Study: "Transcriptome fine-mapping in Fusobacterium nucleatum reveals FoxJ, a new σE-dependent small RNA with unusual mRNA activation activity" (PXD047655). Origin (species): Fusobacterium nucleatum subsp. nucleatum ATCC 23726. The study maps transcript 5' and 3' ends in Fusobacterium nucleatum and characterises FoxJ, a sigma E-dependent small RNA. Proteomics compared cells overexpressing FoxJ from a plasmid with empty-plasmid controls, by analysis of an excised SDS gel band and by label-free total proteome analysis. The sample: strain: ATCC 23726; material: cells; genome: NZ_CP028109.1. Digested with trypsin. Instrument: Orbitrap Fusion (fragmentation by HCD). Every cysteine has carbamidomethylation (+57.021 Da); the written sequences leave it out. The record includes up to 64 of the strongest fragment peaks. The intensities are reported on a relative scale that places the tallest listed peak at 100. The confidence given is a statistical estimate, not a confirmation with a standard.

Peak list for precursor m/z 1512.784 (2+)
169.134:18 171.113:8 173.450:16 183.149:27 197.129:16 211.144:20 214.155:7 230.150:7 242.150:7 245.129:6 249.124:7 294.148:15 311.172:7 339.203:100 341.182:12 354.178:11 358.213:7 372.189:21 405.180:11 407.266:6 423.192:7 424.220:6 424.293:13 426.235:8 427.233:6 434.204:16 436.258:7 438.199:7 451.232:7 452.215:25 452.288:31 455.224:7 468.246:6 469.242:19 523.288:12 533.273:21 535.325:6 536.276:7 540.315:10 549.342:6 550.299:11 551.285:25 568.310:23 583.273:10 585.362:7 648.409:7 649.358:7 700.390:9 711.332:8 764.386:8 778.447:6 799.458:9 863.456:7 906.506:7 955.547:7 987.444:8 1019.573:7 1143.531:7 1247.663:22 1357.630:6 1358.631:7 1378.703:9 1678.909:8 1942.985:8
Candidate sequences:
* LGSNPVPIQIPIGAEDQFEGVVDLIEM(ox)K (fairly high, 90%)
Mods: oxidation on M27
Molecular formula: C135H218N32O44S
Theoretical neutral mass: 3023.5525 Da
Bond coverage: 12 of 27
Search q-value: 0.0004
Stretches of unproven order: L1-G2, S3-N4, P7-I8, I10-V21, M27-K28
Annotation:
339.203: PIQ internal
452.288: PIQI internal
551.285: b6-NH3+
452.215: b5-NH3+
568.310: b6+
372.189: b4+
469.242: b5+
294.148: y2+
354.178: b4-H2O+
550.299: b6-H2O+
405.180: y3-H2O+
583.273: PIGAED internal
540.315: a6+
799.458: y7-CH4SO+
700.390: y6-CH4SO+
764.386: y6+
171.113: b2+
649.358: y5+
242.150: IGA internal
955.547: y9-CH4SO+
585.362: y5-CH4SO+
311.172: NPV internal
648.409: PVPIQI internal
863.456: y7+
230.150: a3+
536.276: y4+
451.232: b5-H2O+
906.506: b9+
423.192: y3+
549.342: PIQIP internal
778.447: b8+
468.246: PIGAE internal
535.325: PVPIQ internal
407.266: PVPI internal